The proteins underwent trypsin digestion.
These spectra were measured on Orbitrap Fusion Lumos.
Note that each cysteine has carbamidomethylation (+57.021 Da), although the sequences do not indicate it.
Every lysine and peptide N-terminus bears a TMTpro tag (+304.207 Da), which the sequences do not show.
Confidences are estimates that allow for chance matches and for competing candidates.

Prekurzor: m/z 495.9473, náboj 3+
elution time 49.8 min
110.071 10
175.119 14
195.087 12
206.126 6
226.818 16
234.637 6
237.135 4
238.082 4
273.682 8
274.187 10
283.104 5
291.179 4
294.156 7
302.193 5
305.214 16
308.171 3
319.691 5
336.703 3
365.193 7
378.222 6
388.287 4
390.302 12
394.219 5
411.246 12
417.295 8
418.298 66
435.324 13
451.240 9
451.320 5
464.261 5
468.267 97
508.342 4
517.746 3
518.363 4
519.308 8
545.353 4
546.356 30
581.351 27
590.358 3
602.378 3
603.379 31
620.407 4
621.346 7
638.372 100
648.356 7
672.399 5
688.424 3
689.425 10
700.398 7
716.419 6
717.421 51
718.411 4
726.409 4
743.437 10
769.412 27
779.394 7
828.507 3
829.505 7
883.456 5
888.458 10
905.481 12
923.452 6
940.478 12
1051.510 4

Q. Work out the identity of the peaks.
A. [(175.12, "y1"), (274.19, "y2"), (411.25, "y3"), (206.13, "y3++"), (468.27, "y4"), (234.64, "y4++"), (581.35, "y5"), (291.18, "y5++"), (638.37, "y6"), (319.69, "y6++"), (769.41, "y7"), (883.46, "y8"), (940.48, "y9"), (418.30, "b1"), (546.36, "b2"), (603.38, "b3"), (717.42, "b4"), (905.48, "b6"), (394.22, "y3-NH3"), (451.24, "y4-NH3"), (621.35, "y6-NH3"), (923.45, "y9-NH3"), (1051.51, "y10-NH3"), (700.40, "b4-NH3"), (888.46, "b6-NH3"), (390.30, "a1"), (518.36, "a2"), (689.43, "a4"), (195.09, "internal GH"), (237.14, "internal HV"), (294.16, "internal GHV"), (308.17, "internal IGH"), (365.19, "internal GIGH"), (110.07, "imm H"), (305.21, "whole tag")]

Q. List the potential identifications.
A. LQGNMGIGHVR (prob. 99%)

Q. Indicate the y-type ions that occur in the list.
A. y1, y2, y3, y4, y5, y6, y7, y8 and y9.

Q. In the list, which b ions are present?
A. b1, b2, b3, b4 and b6.

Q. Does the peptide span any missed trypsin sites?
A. Count: 0.

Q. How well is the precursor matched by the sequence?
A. m/z calculated: 495.9475. Resulting error: -0.4 ppm.